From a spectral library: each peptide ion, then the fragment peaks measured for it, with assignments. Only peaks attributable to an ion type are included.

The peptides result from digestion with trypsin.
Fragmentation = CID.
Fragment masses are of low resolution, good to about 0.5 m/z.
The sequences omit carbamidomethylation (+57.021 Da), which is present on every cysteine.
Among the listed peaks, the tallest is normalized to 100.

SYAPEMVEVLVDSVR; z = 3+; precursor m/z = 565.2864
  575.3 / 100 [y5]
  476.2 / 83 [y4]
  609.9 / 66 [b11++]
  503.7 / 57 [b9++]
  722.4 / 52 [y13++]
  1006.4 / 48 [b9]
  688.4 / 31 [y6]
  710.9 / 28 [b13++]
  778.2 / 23 [b7]
  686.9 / 23 [y12++]
  477.2 / 21 [y4 M+1]
  361.1 / 20 [y3]
  454.0 / 20 [b8++]
  667.4 / 20 [b12++]
  907.4 / 17 [b8]
  576.3 / 17 [y5 M+1]
  322.1 / 17 [b3]
  1007.4 / 16 [b9 M+1]
  760.4 / 14 [b14++]
  779.4 / 13 [b7 M+1]
  751.5 / 13 [b14-H2O++]
  689.4 / 12 [y6 M+1]
  1119.5 / 10 [b10]
  251.0 / 10 [b2]
  787.4 / 10 [y7]
  458.6 / 9 [y8++]
  274.2 / 8 [y2]
  344.7 / 8 [y6++]
  508.1 / 6 [y9++]
Match confidence: almost certain, 99%

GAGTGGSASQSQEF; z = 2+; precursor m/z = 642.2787
  633.5 / 100 [p-H2O++]
  1118.4 / 28 [b13]
  774.3 / 26 [b10]
  634.2 / 24 [p-NH3++]
  510.2 / 23 [y4]
  989.4 / 21 [b12]
  1119.5 / 12 [b13 M+1]
  277.2 / 8 [y2-H2O]
  861.5 / 8 [b11]
  756.2 / 8 [b10-H2O]
  796.3 / 8 [y7]
  541.3 / 7 [b8-H2O]
  990.4 / 7 [b12 M+1]
  725.2 / 7 [y6]
  997.4 / 6 [y10]
  775.2 / 6 [b10 M+1]
Match confidence: almost certain, 99%